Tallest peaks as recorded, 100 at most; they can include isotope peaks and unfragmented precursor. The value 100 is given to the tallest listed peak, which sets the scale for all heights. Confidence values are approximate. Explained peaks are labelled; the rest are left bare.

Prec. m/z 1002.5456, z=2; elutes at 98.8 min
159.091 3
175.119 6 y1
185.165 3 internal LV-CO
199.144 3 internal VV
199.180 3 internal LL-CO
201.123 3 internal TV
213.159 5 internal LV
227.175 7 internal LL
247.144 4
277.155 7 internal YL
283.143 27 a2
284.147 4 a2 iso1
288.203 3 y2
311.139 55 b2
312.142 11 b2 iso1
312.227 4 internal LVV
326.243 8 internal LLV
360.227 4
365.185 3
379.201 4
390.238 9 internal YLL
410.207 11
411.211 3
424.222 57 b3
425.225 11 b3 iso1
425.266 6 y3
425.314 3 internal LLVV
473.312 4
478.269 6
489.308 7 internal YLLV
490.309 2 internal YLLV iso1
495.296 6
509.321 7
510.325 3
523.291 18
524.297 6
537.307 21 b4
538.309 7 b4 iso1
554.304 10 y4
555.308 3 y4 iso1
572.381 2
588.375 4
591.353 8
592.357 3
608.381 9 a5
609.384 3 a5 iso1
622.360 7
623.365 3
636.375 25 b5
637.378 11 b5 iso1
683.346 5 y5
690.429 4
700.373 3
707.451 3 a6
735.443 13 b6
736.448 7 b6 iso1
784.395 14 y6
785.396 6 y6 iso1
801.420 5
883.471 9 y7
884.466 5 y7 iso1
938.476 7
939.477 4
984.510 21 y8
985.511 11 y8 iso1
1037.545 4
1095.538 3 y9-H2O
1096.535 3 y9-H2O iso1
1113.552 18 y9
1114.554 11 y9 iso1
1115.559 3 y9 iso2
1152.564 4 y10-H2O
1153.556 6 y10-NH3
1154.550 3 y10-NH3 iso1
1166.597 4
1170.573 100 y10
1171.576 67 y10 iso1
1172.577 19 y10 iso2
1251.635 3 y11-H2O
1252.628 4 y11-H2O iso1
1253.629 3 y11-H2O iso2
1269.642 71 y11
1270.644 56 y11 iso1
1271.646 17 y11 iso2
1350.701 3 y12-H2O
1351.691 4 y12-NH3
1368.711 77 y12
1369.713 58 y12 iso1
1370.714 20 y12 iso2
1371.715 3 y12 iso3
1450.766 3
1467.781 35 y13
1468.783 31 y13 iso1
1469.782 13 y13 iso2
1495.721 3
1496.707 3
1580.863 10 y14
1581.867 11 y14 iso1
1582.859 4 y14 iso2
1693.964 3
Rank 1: FYLLVVVGETVTEEHLR 99%
Mods: none
Calculated monoisotopic mass: 2003.0728 Da
Bonds covered: 15 of 16
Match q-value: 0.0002
Protein match: Microtubule-associated protein 1B (Map1b, P15205)
Position in protein: 37-53
Protein's organism: Rattus norvegicus
Neutral mass: 2003.077 Da
Order not fixed by the main ion series: F1-Y2

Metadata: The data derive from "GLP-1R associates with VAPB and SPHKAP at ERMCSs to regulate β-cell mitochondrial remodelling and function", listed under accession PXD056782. The sample was prepared from Rattus norvegicus. The study asks how the activated GLP-1 receptor in pancreatic beta cells links to mitochondrial remodelling. Anti-FLAG co-immunoprecipitates from rat INS-1 832/3 cells stably expressing SNAP/FLAG-tagged human GLP-1R were analysed by label-free LC-MS/MS to define receptor interactors under vehicle versus brief agonist stimulation. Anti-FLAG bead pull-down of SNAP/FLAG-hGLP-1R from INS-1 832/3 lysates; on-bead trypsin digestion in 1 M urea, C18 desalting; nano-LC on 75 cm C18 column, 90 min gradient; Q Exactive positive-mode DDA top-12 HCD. Conditions of this sample: material: beta cell line (insulinoma cells); extract: anti-FLAG co-immunoprecipitate, on-bead tryptic digest. Proteolysis: trypsin. Setup: Q Exactive, HCD.